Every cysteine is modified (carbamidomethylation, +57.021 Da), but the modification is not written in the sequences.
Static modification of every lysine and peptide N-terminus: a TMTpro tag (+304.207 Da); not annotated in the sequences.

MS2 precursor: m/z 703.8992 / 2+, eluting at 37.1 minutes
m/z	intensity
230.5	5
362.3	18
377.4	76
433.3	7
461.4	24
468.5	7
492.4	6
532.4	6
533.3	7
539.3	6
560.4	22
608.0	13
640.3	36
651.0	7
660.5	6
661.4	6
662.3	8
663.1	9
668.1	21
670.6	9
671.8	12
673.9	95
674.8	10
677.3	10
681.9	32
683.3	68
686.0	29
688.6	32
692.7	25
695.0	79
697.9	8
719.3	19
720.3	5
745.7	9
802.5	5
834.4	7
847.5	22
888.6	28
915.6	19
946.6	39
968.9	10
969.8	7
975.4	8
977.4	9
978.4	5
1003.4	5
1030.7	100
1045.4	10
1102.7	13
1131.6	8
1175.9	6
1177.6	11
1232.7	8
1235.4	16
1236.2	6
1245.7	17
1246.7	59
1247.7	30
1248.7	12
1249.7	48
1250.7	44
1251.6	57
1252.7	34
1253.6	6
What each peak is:
  377.4 y3
  492.4 y4
  662.3 y6
  719.3 y7
  847.5 y8
  946.6 y9
  362.3 b1
  461.4 b2
  560.4 b3
  688.6 b4
  802.5 b6
  915.6 b7
  1030.7 b8
  1131.6 b9
  1232.7 b10
  670.6 b4-H2O
  433.3 a2
  532.4 a3
  660.5 a4
  695.0 p-H2O++
  720.3 y7 iso1
Assignment: GVVQGGLDTTR
Probability correct: 99%
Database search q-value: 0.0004

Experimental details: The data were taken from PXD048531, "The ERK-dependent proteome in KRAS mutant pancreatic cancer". The specimen is from Homo sapiens. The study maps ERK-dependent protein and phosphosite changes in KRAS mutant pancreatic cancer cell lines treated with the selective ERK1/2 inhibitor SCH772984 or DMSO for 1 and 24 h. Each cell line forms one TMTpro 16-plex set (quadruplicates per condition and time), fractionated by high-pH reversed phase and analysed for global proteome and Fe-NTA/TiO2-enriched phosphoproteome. Urea lysis, reduction/alkylation, LysC/trypsin digestion, TMTpro 16-plex labelling, high-pH RP fractionation (24 proteome fractions; Fe-NTA then TiO2 phosphoenrichment), nanoLC C18 120 min on Orbitrap Fusion Lumos, SPS-MS3 for proteome, HCD MS2 for phosphoproteome. The protein sample was treated with trypsin for digestion. The measurements used Orbitrap Fusion Lumos as the mass spectrometer and CID for fragmentation. MS2 resolution: low (0.5 m/z tolerance).